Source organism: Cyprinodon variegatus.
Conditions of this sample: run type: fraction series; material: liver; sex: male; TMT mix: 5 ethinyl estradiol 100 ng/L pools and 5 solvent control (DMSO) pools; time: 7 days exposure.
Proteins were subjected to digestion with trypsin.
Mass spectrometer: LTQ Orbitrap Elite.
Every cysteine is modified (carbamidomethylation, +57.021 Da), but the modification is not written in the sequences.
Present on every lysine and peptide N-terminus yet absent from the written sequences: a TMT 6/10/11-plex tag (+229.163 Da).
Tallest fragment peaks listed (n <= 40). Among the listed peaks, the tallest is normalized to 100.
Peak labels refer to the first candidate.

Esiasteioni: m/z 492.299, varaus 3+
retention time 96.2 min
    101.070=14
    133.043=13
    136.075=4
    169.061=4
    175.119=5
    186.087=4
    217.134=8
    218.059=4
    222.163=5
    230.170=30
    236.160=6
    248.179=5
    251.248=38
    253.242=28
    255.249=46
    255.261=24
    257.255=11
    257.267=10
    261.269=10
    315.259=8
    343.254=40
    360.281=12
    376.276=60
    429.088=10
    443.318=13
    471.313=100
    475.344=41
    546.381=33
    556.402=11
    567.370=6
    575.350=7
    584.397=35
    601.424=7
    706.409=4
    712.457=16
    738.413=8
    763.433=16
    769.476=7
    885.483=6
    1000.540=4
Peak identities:
y1 +K: 376.276
y2 +V: 475.344
y3 +A: 546.381
y4 +C: 706.409
y5 +G: 763.433
b1 +L: 343.254
b2 +Q: 471.313
b3 +L: 584.397
b4 +Q: 712.457
b5 +G: 769.476
b7 +CA: 1000.540
b3-NH3: 567.370
a1: 315.259
a2: 443.318
a3: 556.402
int(QG): 186.087
int(GC): 218.059
immonium Q: 101.070
immonium C(cam): 133.043
whole tag: 230.170
Top hit: LQLQGCAVK - 99%
PTMs: only the fixed ones
Chemical formula: C59[13C]8H117N15[15N]2O17S
Species: Cyprinodon variegatus
Measured neutral mass: 1473.875 Da